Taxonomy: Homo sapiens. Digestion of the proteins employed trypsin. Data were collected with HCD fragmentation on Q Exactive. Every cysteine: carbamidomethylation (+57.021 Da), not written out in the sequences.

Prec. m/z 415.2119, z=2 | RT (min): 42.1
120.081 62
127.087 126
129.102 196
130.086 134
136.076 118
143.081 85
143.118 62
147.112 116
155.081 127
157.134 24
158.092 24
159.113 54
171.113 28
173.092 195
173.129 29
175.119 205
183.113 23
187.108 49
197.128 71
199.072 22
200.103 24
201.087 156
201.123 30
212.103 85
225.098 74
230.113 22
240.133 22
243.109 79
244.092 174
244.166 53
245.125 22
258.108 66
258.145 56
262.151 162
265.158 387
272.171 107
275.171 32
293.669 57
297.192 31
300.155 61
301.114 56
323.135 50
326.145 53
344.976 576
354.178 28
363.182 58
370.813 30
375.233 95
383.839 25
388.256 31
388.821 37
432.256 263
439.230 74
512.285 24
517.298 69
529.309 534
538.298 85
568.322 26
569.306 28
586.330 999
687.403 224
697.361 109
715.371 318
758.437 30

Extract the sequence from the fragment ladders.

Precursor m/z = 415.2119, charge = 2+, neutral mass = 828.409 Da.

Stepping through the y ions from the C-terminus, beginning from water plus a proton (19.018):
y1 147.112: +128.094 = K
y3 432.256: +285.144 = maybe E + R, or V + W; order not shown
y4 529.309: +97.053 = P
y5 586.330: +57.021 = G
y6 715.371: +129.041 = E
Step from the last y ion to MH+: 114.05 = N

b fragments, read from the N-terminus, starting with one proton (1.007):
b2 244.092: +243.085 = maybe D + Q, or E + N, or G + W; order not shown
b3 301.114: +57.022 = G

Partial sequence: NEGP[285.144 Da]K.

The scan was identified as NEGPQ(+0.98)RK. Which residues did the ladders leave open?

Q(+0.98)R accounts for the 285.144 gap (calc. 285.144).
The peptide's calculated mass is 828.409 Da.

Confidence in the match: secure, 98%
Interpreted peaks:
586.330: y5
529.309: y4
265.158: y4 2+
715.371: y6
432.256: y3
129.102: y1-H2O
244.092: b2
130.086: y1-NH3
155.081: int(GP)
127.087: int(GP-CO)
147.112: y1
697.361: y6-H2O
293.669: y5 2+
301.114: b3
569.306: y5-NH3
512.285: y4-NH3